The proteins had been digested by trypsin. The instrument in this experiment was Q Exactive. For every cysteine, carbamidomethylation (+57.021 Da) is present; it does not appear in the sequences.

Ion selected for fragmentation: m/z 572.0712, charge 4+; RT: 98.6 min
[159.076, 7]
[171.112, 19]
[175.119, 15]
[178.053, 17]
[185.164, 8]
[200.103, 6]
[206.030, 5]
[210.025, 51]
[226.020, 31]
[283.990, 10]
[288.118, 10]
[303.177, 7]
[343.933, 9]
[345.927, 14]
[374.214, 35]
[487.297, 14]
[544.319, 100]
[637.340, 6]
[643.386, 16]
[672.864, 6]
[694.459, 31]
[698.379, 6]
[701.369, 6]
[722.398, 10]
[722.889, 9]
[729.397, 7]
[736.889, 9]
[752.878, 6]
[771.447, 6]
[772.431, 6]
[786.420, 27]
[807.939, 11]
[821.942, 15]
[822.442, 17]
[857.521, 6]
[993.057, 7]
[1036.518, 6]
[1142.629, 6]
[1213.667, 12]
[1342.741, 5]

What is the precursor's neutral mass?
With 1.00728 as the proton mass, (m/z − 1.00728) × 4 = 2284.256 Da.

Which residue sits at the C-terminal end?
Arginine (R).

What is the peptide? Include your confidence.
1. VAMGAFDKTRPVVAAGAVGLAQR (confident)

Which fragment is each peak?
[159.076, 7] [n/a]
[171.112, 19] [b2]
[175.119, 15] [y1]
[178.053, 17] [n/a]
[185.164, 8] [n/a]
[200.103, 6] [int(AQ)]
[206.030, 5] [n/a]
[210.025, 51] [n/a]
[226.020, 31] [n/a]
[283.990, 10] [n/a]
[288.118, 10] [n/a]
[303.177, 7] [y2]
[343.933, 9] [n/a]
[345.927, 14] [n/a]
[374.214, 35] [y3]
[487.297, 14] [y4]
[544.319, 100] [y5]
[637.340, 6] [b12^2]
[643.386, 16] [y6]
[672.864, 6] [n/a]
[694.459, 31] [n/a]
[698.379, 6] [n/a]
[701.369, 6] [n/a]
[722.398, 10] [b14^2]
[722.889, 9] [n/a]
[729.397, 7] [y22^3]
[736.889, 9] [n/a]
[752.878, 6] [n/a]
[771.447, 6] [y8]
[772.431, 6] [n/a]
[786.420, 27] [b16^2]
[807.939, 11] [n/a]
[821.942, 15] [b17^2]
[822.442, 17] [b17^2 M+1]
[857.521, 6] [n/a]
[993.057, 7] [n/a]
[1036.518, 6] [n/a]
[1142.629, 6] [n/a]
[1213.667, 12] [n/a]
[1342.741, 5] [n/a]

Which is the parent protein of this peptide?
Medium-chain specific acyl-CoA dehydrogenase, mitochondrial (ACADM, P11310, Homo sapiens), residues 272 to 294.